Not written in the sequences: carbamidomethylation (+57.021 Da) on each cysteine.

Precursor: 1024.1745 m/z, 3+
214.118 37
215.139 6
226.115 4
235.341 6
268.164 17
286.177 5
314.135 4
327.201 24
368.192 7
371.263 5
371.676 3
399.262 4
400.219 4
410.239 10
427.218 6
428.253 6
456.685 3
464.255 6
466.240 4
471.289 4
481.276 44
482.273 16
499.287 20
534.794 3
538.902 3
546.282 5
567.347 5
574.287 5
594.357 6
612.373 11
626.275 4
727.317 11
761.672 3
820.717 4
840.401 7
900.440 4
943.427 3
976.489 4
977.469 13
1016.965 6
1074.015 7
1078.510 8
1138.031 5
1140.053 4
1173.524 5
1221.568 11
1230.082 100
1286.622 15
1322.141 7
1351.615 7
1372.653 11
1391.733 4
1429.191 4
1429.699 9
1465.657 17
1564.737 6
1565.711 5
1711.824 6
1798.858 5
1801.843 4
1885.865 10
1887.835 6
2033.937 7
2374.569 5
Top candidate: NVLTAIPSELFSSFVNCLTHLTCSFGR - 0.99
Formula: C136H212N36O41S2; Calculated monoisotopic mass: 3069.5052 Da; Precursor mass error: -1.2 ppm; Intensity explained: 81%; Backbone bonds with an ion: 19 of 26; Protein's organism: Homo sapiens; Residues the ladder does not order: N1-V2, P7-S8, E9-L10, C17-L18, S24-R27
Peak identities:
  466.240 y4
  626.275 y5
  727.317 y6
  840.401 y7
  977.469 y8
  1078.510 y9
  1351.615 y11
  1465.657 y12
  1564.737 y13
  1711.824 y14
  1798.858 y15
  1885.865 y16
  943.427 y16 2+
  1016.965 y17 2+
  1138.031 y19 2+
  1230.082 y21 2+
  1286.622 y22 2+
  1322.141 y23 2+
  1372.653 y24 2+
  1429.191 y25 2+
  214.118 b2
  327.201 b3
  428.253 b4
  499.287 b5
  612.373 b6
  1221.568 y21-NH3 2+
  410.239 b4-H2O
  481.276 b5-H2O
  482.273 b5-NH3
  594.357 b6-H2O
  471.289 a5
  215.139 LT internal
  268.164 LTA-H2O internal
  286.177 LTA internal
  314.135 PSE internal
  399.262 LTAI internal
  427.218 IPSE internal
  574.287 PSELF internal
  1429.699 y25 2+ isotope

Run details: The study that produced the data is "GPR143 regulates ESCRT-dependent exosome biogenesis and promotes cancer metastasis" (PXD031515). Source organism: Homo sapiens. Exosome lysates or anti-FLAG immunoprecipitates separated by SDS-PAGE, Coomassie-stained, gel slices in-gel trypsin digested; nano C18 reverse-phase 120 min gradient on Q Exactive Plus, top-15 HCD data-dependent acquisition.